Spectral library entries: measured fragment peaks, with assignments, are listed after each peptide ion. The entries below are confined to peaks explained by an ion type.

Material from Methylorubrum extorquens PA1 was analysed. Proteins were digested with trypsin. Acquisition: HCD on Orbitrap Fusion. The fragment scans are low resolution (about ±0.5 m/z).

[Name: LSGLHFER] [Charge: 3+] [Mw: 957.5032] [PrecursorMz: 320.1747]
          mz    intensity   assignment
--------------------------------------
       110.3           18        imm H
       158.1           12       y1-NH3
       173.1            9           a2
       175.1           54           y1
       294.7          100         y4++
       304.2           12           y2
       379.9            8         y6++
       423.4           11         y7++
       451.2           69           y3
       452.1           27   y3 isotope
       588.3           29           y4
//
Estimated confidence: 0.99

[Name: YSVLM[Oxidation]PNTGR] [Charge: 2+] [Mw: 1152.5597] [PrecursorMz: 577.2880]
          mz    intensity   assignment
--------------------------------------
       223.2            6           a2
       233.0            9       b2-H2O
       251.1           19           b2
       332.1           32       b3-H2O
       350.2            8           b3
       402.8           14         y7++
       446.2            6       b4-NH3
       463.3            6           b4
       527.3           11       y5-NH3
       544.3          100           y5
       545.4           19   y5 isotope
       691.3           41           y6
       692.4           12   y6 isotope
       804.4           25           y7
       805.3            7   y7 isotope
//
Estimated confidence: 0.99

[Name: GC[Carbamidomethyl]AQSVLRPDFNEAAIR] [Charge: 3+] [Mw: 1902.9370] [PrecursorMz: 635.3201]
          mz    intensity   assignment
--------------------------------------
       190.0           12           a2
       200.1           10       b2-H2O
       218.0           47           b2
       270.3            7       y2-H2O
       289.1           25           b3
       468.4            7         y8++
       541.2            7       y5-H2O
       594.9           28        y10++
       629.7           16  prec-H2O+++
       651.5           58        y11++
       701.2           24        y12++
       735.4           15    y13-H2O++
       744.7          100        y13++
       799.5           24    y14-H2O++
       808.8           67 b15++ or y14++
       820.5           25           y7
       821.7            6   y7 isotope
       843.9           34        y15++
      1032.5           19           y9
      1284.7            6      y11-NH3
//
Estimated confidence: 0.99